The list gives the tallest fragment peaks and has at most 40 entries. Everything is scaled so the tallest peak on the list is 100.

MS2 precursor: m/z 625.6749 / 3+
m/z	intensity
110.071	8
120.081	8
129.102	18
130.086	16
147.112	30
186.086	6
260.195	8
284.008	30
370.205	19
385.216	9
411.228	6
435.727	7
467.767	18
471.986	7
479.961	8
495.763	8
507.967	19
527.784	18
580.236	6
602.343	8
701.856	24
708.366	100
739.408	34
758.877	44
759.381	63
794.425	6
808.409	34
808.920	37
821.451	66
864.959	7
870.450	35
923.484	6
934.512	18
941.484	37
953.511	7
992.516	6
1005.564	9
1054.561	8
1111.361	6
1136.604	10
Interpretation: DRIPPEILAMHENVLK (very strong)
PTMs: none | Formula: C83H139N23O24S | Calculated monoisotopic mass: 1874.0084 Da | Precursor mass error: -2.9 ppm | Matched intensity: 81% | Source protein: Myelin transcription factor 1 (MYT1, Q01538) | Position in protein: 470-485 | Protein's organism: Homo sapiens | Order not shown by the fragments: D1-I3, P4-E6
Explained peaks:
m/z 147.112: y1 +K
m/z 260.195: y2 +L
m/z 602.343: y5 +ENV
m/z 739.408: y6 +H
m/z 370.205: y6^2
m/z 870.450: y7 +M
m/z 435.727: y7^2
m/z 941.484: y8 +A
m/z 1054.561: y9 +L
m/z 527.784: y9^2
m/z 385.216: b3 +DRI
m/z 708.366: b6 +PPE
m/z 821.451: b7 +I
m/z 411.228: b7^2
m/z 934.512: b8 +L
m/z 467.767: b8^2
m/z 1005.564: b9 +A
m/z 1136.604: b10 +M
m/z 701.856: b12^2 +HE
m/z 758.877: b13^2 +N
m/z 808.409: b14^2 +V
m/z 864.959: b15^2 +L
m/z 129.102: y1-H2O
m/z 130.086: y1-NH3
m/z 923.484: y8-H2O
m/z 110.071: immonium H
m/z 759.381: b13^2 M+1

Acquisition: Origin (species): Homo sapiens. Cleavage enzyme: trypsin. The fragmentation method was HCD.